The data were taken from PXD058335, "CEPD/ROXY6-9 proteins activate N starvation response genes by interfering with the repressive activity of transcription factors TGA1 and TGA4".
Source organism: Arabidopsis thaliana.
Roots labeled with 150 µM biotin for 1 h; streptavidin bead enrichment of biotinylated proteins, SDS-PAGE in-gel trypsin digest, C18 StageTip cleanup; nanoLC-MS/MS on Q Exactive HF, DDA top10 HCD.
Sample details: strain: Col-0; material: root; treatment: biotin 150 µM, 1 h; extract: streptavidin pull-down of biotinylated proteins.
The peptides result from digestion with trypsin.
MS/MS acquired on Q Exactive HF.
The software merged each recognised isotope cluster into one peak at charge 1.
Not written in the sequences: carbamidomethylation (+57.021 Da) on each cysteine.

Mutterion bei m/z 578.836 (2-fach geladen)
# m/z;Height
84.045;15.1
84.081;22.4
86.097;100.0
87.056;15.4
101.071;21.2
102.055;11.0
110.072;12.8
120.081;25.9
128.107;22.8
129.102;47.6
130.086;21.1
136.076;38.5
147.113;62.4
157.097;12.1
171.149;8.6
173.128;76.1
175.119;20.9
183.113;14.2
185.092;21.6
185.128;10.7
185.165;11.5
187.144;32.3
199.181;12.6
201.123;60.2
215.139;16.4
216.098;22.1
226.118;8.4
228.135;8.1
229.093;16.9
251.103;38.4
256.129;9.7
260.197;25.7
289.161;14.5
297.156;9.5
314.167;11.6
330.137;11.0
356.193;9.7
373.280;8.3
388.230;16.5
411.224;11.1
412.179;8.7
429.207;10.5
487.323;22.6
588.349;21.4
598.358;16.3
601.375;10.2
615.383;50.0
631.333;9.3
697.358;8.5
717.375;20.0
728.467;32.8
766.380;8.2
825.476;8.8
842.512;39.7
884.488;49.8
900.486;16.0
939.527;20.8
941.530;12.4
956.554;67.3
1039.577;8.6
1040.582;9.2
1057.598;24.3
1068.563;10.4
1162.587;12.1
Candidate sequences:
1. VTNNIQNLIK - 99%
Monoisotopic mass: 1155.6612 Da | Share of listed intensity explained: 61% | Bond coverage: 9 of 9 | Residues the ladder does not order: none
Fragment matches:
84.045  imm. Q-NH3
84.081  imm. K-NH3
86.097  imm. L/I
87.056  imm. N
101.071  imm. Q
129.102  y1-H2O
130.086  y1-NH3
147.113  y1
173.128  a2
183.113  b2-H2O
201.123  b2
216.098  TN internal
228.135  NI internal
229.093  NN internal
260.197  y2
297.156  b3-H2O
356.193  NIQ internal
373.280  y3
412.179  b4-NH3
429.207  b4
487.323  y4
598.358  y5-NH3
615.383  y5
728.467  y6
766.380  b7-H2O
825.476  y7-NH3
842.512  y7
939.527  y8-NH3
956.554  y8
1040.582  y9-NH3
1057.598  y9